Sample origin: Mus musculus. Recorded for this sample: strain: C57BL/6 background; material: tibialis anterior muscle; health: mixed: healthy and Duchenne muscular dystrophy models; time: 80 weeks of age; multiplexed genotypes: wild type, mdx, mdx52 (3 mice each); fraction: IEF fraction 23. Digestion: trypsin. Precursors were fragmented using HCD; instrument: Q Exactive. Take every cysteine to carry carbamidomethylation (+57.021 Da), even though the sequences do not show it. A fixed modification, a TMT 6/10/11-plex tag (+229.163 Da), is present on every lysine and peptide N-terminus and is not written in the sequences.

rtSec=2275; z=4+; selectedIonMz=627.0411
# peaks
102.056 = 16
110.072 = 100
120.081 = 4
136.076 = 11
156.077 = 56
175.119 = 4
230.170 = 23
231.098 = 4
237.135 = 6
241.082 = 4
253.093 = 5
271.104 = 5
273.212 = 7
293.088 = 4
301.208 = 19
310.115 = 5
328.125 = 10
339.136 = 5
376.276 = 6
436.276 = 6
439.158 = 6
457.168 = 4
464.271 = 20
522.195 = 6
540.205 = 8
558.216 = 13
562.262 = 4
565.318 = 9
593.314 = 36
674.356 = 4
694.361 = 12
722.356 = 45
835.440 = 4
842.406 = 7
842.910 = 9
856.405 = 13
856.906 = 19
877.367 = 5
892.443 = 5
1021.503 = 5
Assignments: 102.056: imm E | 110.072: imm H | 120.081: imm F | 136.076: imm Y | 156.077: y1 | 230.170: tag ion | 231.098: int(TE) | 237.135: int(VH) | 253.093: y2-H2O | 271.104: y2 | 273.212: a1 | 301.208: b1 | 310.115: y3-H2O | 328.125: y3 | 339.136: y6-H2O++ | 436.276: a2 | 439.158: y4-H2O | 457.168: y4 | 464.271: b2 | 540.205: y5-H2O | 558.216: y5 | 562.262: int(EERF) | 565.318: a3 | 593.314: b3 | 694.361: a4 | 722.356: b4 | 835.440: b5 | 856.405: b12++ | 856.906: b12++ iso1 | 1021.503: b7
ID: AYEEIADEERFEVHTEGDH (0.99)
PTMs: only the fixed ones
Elemental formula: C105[13C]4H158N27[15N]O40
Calculated mass: 2504.1295 Da
Bonds covered: 12 of 18
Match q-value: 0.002
Protein: Myomesin 2 (Myom2, Q14BI5)
Protein positions: 946-964
Taxon: Mus musculus